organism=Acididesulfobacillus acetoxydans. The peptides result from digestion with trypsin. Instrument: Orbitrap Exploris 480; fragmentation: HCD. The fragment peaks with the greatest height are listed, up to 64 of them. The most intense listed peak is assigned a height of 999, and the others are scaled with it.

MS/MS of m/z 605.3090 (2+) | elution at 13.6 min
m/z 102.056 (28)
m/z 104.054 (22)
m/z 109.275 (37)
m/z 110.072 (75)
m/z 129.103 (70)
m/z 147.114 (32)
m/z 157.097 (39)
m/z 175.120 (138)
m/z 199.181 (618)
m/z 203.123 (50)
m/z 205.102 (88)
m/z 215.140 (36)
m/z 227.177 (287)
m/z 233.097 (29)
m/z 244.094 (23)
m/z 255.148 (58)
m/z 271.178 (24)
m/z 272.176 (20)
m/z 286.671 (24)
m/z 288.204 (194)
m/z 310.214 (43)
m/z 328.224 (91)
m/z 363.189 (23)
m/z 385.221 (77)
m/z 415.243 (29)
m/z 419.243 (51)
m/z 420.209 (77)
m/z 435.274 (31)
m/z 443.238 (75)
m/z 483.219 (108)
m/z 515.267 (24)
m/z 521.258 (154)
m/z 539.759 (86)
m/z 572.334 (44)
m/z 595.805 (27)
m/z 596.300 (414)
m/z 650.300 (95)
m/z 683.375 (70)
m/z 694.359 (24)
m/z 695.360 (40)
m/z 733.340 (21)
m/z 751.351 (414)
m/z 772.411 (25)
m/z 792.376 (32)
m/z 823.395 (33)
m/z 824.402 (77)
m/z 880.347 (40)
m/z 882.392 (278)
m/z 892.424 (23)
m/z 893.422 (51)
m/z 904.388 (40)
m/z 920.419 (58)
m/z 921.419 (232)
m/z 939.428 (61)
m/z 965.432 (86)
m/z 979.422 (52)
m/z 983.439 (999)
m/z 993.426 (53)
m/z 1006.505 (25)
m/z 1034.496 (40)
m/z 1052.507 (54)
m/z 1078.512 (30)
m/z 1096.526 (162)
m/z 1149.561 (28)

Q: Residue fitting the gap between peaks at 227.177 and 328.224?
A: The match is threonine (T): gap 101.047, residue mass 101.048.

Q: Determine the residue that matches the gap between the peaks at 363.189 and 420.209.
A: The separation is 57.020, consistent with glycine (G) at residue mass 57.021.

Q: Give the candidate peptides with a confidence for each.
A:
1) ILTMTETGSEK | confident

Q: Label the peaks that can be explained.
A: 102.056 (Imm-E); 104.054 (Imm-M); 129.103 (y1-H2O); 147.114 (y1); 199.181 (a2); 205.102 (TM-CO internal); 215.140 (LT internal); 227.177 (b2); 233.097 (TM internal); 310.214 (b3-H2O); 328.224 (b3); 363.189 (y3); 420.209 (y4); 483.219 (y9-H2O++); 521.258 (y5); 539.759 (y10-H2O++); 596.300 (precursor-H2O++); 650.300 (y6); 733.340 (y7-H2O); 751.351 (y7); 882.392 (y8); 965.432 (y9-H2O); 983.439 (y9); 1078.512 (y10-H2O); 1096.526 (y10)
Further peaks fit a co-eluting peptide: RLDEYGGELR [z=2] - 175.120 (y1); 288.204 (y2); 385.221 (b3); 694.359 (y6); 823.395 (y7); 920.419 (b8)